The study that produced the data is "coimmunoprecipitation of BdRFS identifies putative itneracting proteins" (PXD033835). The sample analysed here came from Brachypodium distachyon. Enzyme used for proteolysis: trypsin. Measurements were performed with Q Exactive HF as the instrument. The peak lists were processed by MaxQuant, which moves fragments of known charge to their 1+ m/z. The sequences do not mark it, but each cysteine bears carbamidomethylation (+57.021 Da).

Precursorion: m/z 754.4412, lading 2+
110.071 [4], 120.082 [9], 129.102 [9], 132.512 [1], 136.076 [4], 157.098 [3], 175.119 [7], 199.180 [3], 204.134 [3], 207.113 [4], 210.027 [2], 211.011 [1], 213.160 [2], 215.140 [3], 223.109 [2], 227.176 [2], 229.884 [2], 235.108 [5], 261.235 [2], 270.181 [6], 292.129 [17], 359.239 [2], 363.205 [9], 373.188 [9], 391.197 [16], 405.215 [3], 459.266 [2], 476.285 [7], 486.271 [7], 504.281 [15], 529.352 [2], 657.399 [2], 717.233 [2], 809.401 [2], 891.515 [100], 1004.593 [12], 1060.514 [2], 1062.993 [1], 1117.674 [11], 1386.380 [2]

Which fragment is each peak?
  891.515 y8
  292.129 b3
  391.197 b4
  504.281 b5
  1004.593 y9
  1117.674 y10
  120.082 imm(F)
  129.102 int. GV-CO
  363.205 a4
  373.188 b4-H2O
  486.271 b5-H2O
  476.285 a5
  175.119 y1
  270.181 int. GVL
  235.108 b2
  207.113 a2
  110.071 imm(H)
  157.098 int. GV
  199.180 int. LI-CO
  213.160 int. VL
  657.399 y6
  227.176 int. LI
  359.239 y3

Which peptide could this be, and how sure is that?
SFGVLIPHQGIALR (high, 99%)

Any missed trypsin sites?
No site was missed.